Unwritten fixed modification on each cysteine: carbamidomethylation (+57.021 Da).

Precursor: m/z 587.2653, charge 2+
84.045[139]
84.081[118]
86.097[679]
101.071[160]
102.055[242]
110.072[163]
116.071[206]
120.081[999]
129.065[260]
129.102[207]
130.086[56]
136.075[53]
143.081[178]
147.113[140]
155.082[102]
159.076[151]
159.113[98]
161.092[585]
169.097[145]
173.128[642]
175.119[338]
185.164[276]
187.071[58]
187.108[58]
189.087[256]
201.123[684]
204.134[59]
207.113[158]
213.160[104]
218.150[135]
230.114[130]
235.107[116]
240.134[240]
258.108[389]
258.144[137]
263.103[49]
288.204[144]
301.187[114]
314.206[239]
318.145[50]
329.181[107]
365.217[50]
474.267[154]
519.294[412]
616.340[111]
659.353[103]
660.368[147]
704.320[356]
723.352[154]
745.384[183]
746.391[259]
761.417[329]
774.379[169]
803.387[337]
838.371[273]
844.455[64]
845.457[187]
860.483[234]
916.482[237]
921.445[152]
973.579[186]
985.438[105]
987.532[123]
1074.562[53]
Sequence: TSFDGM[Oxidation]PGFAK
Confidence in the match: 99%
Chemical formula: C52H76N12O17S; Calculated mass: 1172.5172 Da; Intensity explained: 34%; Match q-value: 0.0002; Measured neutral mass: 1172.516 Da; Stretches of unproven order: T1-S2, G5-M6, P7-G8
Ion assignments: y1 147.113, y2 218.150, y3 365.217, y5 519.294, y7 723.352, y8 838.371, y9 985.438, b2 189.087, y1-H2O 129.102, y1-NH3 130.086, y2-NH3 201.123, y7-CH4SO 659.353, y8-CH4SO 774.379, y9-CH4SO 921.445, b3-H2O 318.145, a2 161.092, K-NH3 immonium 84.081, F immonium 120.081
Looks chimeric with: AGELVDDAVER, 2+, precursor 587.29. Ions: b2 129.065, y1 175.119, b3 258.108, y4 474.267, y6 704.320, y7 803.387

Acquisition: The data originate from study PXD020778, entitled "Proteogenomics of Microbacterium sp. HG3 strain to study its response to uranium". The biological material was derived from Microbacterium sp. Enzyme used for proteolysis: trypsin. Instrument used: Q Exactive HF.